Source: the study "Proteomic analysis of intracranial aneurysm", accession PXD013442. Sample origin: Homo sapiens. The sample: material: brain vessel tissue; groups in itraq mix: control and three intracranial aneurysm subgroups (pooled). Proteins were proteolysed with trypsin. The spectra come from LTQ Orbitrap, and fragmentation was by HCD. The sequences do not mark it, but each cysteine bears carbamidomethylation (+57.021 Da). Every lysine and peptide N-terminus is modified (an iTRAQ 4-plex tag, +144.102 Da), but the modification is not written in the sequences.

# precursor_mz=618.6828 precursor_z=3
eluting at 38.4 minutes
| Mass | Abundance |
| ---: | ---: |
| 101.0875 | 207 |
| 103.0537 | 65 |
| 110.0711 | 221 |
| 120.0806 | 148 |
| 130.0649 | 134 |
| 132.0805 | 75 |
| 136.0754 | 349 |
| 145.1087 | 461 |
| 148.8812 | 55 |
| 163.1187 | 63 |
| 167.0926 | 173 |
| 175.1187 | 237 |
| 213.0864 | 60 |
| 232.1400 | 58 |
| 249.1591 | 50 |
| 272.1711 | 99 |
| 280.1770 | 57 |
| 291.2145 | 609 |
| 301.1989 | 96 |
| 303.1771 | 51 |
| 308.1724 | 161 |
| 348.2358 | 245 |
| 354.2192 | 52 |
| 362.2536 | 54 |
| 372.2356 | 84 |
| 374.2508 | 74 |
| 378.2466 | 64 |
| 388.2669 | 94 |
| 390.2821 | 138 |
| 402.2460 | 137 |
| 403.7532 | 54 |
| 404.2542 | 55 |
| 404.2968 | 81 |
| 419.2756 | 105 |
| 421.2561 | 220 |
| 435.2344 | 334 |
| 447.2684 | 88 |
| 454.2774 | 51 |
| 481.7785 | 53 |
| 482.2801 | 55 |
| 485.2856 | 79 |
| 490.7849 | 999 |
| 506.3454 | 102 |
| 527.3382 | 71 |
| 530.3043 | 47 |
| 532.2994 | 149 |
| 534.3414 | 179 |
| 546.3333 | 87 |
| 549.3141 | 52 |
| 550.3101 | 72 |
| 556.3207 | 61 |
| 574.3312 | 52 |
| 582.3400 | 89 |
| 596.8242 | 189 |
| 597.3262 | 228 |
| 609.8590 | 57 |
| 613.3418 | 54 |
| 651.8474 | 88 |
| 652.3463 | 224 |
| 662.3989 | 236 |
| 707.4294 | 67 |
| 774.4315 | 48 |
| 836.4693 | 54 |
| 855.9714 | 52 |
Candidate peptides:
1. YLIQPDSSVKPYR, confident, 99%
Formula: C80[13C]6H136N20[15N]2O23
Precursor error: -1.3 ppm
Measured neutral mass: 1853.027 Da
Order not shown by the fragments: P5-D6, P11-Y12
Peak annotations: {"136.08": "immonium Y", "145.11": "tag ion", "175.12": "y1", "213.09": "int PD", "280.18": "a1", "308.17": "b1", "354.22": "y4++", "403.75": "y5++", "404.25": "y5++ iso1", "421.26": "b2", "435.23": "y3", "447.27": "y6++", "481.78": "y7-H2O++", "482.28": "y7-H2O++ iso1", "490.78": "y7++", "506.35": "a3", "534.34": "b3", "546.33": "int SSVK", "596.82": "y9++", "597.33": "y9++ iso1", "651.85": "y10-H2O++", "652.35": "y10-NH3++", "662.40": "b4", "707.43": "y4"}